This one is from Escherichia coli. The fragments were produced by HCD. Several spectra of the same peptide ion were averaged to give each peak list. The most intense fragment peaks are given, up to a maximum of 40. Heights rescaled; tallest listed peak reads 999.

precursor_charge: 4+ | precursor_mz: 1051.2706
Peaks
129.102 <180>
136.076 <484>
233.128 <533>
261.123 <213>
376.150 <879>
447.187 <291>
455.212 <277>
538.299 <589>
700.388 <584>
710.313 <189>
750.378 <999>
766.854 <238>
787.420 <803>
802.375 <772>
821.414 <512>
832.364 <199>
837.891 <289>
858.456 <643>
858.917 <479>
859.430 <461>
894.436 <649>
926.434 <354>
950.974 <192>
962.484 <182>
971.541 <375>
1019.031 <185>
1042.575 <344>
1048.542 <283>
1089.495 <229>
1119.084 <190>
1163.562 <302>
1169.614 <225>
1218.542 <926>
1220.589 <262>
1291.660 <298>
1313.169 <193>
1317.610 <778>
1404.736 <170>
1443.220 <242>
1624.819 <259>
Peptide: VDTAPHSAFYEVPYDATTSLLDALGYIKDNLAPDLSYR
Confidence: 90%
Mods: none
Chemical formula: C191H285N45O62
Theoretical neutral mass: 4201.0532 Da
Intensity explained: 57%
Bond coverage: 17 of 37
Species: Escherichia coli
Fragment matches: 136.076 immonium Y; 233.128 int PY-CO; 261.123 int PY; 376.150 int PYD; 447.187 int PYDA; 538.299 y4; 750.378 y6; 821.414 y7; 926.434 b9; 962.484 y17++; 1019.031 y18++; 1048.542 y9; 1089.495 b10; 1119.084 y20++; 1163.562 y10; 1169.614 y21++; 1218.542 b11; 1291.660 y11; 1313.169 y24++; 1317.610 b12; 1404.736 y12; 1443.220 y26++; 1624.819 y14